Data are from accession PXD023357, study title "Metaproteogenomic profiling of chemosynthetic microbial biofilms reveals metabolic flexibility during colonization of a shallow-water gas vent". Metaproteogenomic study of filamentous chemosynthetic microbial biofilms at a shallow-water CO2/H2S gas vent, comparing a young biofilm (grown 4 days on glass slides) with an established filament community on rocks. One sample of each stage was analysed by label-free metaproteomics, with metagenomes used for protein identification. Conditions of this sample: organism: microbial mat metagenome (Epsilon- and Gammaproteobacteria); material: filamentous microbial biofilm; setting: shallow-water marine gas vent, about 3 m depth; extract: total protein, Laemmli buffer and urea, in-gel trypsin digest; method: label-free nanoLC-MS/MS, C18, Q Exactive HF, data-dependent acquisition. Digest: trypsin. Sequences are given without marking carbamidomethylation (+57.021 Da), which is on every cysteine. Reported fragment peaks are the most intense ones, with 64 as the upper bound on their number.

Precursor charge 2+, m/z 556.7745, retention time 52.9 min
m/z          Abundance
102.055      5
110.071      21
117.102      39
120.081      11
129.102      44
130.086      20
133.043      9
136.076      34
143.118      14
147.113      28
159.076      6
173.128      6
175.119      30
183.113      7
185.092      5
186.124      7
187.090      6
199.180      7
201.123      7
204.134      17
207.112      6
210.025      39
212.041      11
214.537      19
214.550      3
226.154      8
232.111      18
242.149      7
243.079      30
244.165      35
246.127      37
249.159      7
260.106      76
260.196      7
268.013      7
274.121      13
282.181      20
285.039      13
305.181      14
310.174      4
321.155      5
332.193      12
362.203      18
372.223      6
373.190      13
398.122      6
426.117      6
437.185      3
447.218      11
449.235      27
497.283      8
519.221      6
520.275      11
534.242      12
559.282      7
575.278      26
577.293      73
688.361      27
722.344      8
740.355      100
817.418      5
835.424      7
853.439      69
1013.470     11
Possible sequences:
* VCLYGASGTGK: 99%
Mods: only the fixed ones
Molecular formula: C47H77N13O16S
Calculated monoisotopic mass: 1111.5332 Da
Share of listed intensity explained: 57%
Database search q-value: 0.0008
Fragment annotation: 129.102 = y1-H2O, 130.086 = y1-NH3, 133.043 = immonium C(cam), 136.076 = immonium Y, 147.113 = y1, 159.076 = internal AS, 186.124 = y2-H2O, 204.134 = y2, 232.111 = a2, 246.127 = internal CL-CO, 260.106 = b2, 274.121 = internal CL, 305.181 = y3, 362.203 = y4, 373.190 = b3, 437.185 = internal CLY, 449.235 = y5, 520.275 = y6, 559.282 = y7-H2O, 577.293 = y7, 722.344 = y8-H2O, 740.355 = y8, 835.424 = y9-H2O, 853.439 = y9, 1013.470 = y10